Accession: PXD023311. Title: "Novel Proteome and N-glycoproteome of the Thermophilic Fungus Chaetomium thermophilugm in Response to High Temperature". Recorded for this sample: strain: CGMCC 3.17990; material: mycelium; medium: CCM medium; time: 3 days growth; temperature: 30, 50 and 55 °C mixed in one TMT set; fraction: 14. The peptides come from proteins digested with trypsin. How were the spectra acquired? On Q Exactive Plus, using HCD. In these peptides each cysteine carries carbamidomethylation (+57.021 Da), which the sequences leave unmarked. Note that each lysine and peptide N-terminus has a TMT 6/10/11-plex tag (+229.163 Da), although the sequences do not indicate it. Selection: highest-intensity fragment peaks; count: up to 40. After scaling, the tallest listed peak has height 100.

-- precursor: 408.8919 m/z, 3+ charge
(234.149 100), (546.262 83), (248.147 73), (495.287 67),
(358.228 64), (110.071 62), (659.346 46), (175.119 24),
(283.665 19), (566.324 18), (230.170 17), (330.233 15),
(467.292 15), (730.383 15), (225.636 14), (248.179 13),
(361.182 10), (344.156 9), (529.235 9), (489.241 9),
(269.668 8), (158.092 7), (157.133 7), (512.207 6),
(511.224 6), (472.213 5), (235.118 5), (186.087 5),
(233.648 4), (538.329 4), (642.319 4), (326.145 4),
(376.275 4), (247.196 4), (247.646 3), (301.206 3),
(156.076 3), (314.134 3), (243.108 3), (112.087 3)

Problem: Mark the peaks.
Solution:
mz,ion
175.119,y1
361.182,y3
489.241,y4
546.262,y5
659.346,y6
730.383,y7
358.228,b1
495.287,b2
248.147,b2^2
566.324,b3
283.665,b3^2
158.092,y1-17
344.156,y3-17
472.213,y4-17
529.235,y5-17
642.319,y6-17
330.233,a1
467.292,a2
538.329,a3
186.087,int(GQ)
243.108,int(GQG)
110.071,immonium H
112.087,immonium R-17
230.170,intact tag

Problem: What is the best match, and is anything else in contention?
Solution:
* QHALGQGER - very high

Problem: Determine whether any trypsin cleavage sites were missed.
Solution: None were missed.

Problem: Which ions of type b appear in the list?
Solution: b1, b2 and b3.